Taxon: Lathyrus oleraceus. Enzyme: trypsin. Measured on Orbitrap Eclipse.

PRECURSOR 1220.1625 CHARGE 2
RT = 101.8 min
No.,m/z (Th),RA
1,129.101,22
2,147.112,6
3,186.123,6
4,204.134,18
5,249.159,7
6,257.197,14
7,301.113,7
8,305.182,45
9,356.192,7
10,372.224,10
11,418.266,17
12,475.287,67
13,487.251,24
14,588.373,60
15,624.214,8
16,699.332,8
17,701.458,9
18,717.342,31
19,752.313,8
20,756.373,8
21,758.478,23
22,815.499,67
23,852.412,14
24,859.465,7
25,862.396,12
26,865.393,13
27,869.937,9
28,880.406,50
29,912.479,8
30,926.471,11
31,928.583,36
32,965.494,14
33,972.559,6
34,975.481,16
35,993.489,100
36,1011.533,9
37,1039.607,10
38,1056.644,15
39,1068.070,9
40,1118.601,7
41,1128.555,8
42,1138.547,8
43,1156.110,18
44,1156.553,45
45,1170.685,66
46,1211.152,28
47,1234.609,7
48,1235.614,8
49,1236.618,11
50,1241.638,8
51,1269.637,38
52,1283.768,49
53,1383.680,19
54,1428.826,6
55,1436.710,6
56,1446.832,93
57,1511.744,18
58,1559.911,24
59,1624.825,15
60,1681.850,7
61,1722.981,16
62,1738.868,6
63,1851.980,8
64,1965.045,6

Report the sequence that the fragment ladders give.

Precursor record: m/z 1220.1625 | charge 2+ | neutral mass 2438.310 Da.

With water plus a proton (19.018) as the starting point, the y ladder from the C-terminus reads:
y1 147.112: +128.094 = K
y2 204.134: +57.022 = G
y3 305.182: +101.048 = T
y4 418.266: +113.084 = L/I
y5 475.287: +57.021 = G
y6 588.373: +113.086 = L/I
y7 701.458: +113.085 = L/I
y8 758.478: +57.020 = G
y9 815.499: +57.021 = G
y10 928.583: +113.084 = L/I
y11 1056.644: +128.061 = Q
y12 1170.685: +114.041 = N
y13 1283.768: +113.083 = L/I
y14 1446.832: +163.064 = Y
y15 1559.911: +113.079 = L/I
y16 1722.981: +163.070 = Y
Final y -> MH+: 716.34 = a gap that this step does not resolve

b series from the N-terminal end, starting value H+ (1.007):
b2 257.197: +256.190 = a mass that would fit K + K
b3 372.224: +115.027 = D
b4 487.251: +115.027 = D
b6 717.342: +230.091 = a gap consistent with E + T, or M + V
b7 880.406: +163.064 = Y
b8 993.489: +113.083 = L/I
b9 1156.553: +163.064 = Y
b10 1269.637: +113.084 = L/I
b11 1383.680: +114.043 = N
b12 1511.744: +128.064 = Q
b13 1624.825: +113.081 = L/I
b14 1681.850: +57.025 = G
b15 1738.868: +57.018 = G
b17 1965.045: +226.177 = a mass that would fit L/I + L/I

So far the sequence reads <gap 256.190>DD<gap 230.091>YLYLNQLGGLLGLTGK, with masses in place of the unread parts. I and L are not distinguished.

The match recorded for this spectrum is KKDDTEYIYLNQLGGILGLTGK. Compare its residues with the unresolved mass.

The gap of 256.190 is KK, calculated 256.190.
The gap of 230.091 is TE, calculated 230.090.
Peptide mass: 2438.306 Da (calculated).

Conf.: near certain, 99%
Labelled peaks: y1 = 147.112 | y2 = 204.134 | y3 = 305.182 | y4 = 418.266 | y5 = 475.287 | y6 = 588.373 | y7 = 701.458 | y8 = 758.478 | y9 = 815.499 | y10 = 928.583 | y11 = 1056.644 | y12 = 1170.685 | y13 = 1283.768 | y14 = 1446.832 | y15 = 1559.911 | y16 = 1722.981 | y21++ = 1156.110 | b2 = 257.197 | b3 = 372.224 | b4 = 487.251 | b6 = 717.342 | b7 = 880.406 | b8 = 993.489 | b9 = 1156.553 | b10 = 1269.637 | b11 = 1383.680 | b12 = 1511.744 | b12++ = 756.373 | b13 = 1624.825 | b14 = 1681.850 | b15 = 1738.868 | b15++ = 869.937 | b16++ = 926.471 | b17 = 1965.045 | b18++ = 1011.533 | b19++ = 1068.070 | b20++ = 1118.601 | y1-H2O = 129.101 | y2-H2O = 186.123 | y11-NH3 = 1039.607 | y14-H2O = 1428.826 | b6-H2O = 699.332 | b7-H2O = 862.396 | b8-H2O = 975.481 | b9-H2O = 1138.547 | a7 = 852.412 | a8 = 965.494 | a9 = 1128.555 | a10 = 1241.638 | precursor-H2O++ = 1211.152 | int LNQ = 356.192